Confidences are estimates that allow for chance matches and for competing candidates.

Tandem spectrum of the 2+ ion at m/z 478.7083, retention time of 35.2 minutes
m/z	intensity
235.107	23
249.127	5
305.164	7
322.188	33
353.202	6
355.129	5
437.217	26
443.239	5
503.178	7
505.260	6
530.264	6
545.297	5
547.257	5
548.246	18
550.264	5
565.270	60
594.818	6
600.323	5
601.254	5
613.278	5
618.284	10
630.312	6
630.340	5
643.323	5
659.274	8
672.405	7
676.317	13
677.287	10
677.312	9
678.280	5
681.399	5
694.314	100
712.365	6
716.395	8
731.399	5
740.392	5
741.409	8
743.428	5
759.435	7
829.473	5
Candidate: DFEQDFR
ID confidence: 99%
Alternatives: none in contention
Modified residues: none
Molecular formula: C42H57N11O15
Mass error: -1.6 ppm
Bonds covered: 4 of 6
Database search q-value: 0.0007
Observed mass: 955.402 Da
Order not fixed by the main ion series: D1-F2, F6-R7
Peak labels: 235.107 a2, 305.164 y2-NH3, 322.188 y2, 437.217 y3, 503.178 b4-NH3, 547.257 y4-H2O, 548.246 y4-NH3, 565.270 y4, 676.317 y5-H2O, 677.287 y5-NH3, 694.314 y5

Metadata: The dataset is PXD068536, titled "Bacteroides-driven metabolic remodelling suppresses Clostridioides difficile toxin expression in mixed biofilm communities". Taxon: Phocaeicola dorei CL02T00C15. Experimental condition: strain: CL02T00C15; medium: SAB+ broth. The digestion used trypsin. MS/MS acquired on timsTOF Pro.